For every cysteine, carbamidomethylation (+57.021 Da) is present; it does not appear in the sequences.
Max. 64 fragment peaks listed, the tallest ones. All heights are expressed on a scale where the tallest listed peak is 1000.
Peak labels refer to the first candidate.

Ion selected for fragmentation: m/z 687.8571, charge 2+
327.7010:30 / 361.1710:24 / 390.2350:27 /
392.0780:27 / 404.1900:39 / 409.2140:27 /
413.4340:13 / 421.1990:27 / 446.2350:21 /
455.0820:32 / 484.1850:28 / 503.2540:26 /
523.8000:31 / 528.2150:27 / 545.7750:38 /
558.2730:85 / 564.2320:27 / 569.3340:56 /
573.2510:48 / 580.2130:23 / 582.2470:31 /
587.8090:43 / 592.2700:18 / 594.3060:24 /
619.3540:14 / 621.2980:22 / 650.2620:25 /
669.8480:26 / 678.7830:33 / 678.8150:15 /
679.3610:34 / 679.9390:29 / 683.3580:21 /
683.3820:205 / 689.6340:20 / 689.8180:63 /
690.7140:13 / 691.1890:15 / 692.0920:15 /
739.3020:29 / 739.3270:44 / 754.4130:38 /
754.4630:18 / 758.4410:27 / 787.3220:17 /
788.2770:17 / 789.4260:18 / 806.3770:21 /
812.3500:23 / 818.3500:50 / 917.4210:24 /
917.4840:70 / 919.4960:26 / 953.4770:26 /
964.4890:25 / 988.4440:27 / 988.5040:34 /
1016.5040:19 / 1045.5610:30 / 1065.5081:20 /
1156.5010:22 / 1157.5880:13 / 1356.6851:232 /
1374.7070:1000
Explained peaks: 569.33 y5, 683.38 y6, 754.41 y7, 917.48 y8, 1045.56 y9, 587.81 y10²⁺, 621.30 b5, 806.38 b7, 1016.50 b9, 1157.59 y10-NH3, 988.50 a9, 1374.71 prec
Hits:
  EAEKYANPIPSR, probability 99%
Modifications: none | Chemical formula: C60H95N17O20 | Matched intensity: 49% | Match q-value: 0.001 | Species: Escherichia coli | Stretches of unproven order: E1-A2, P8-I9, P10-R12

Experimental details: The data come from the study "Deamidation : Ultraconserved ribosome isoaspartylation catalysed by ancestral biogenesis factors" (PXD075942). In terms of species, the sample is from Escherichia coli. Sample details: dose: 100 ng injected. The digest was prepared with trypsin. MS/MS acquired on timsTOF Pro 2.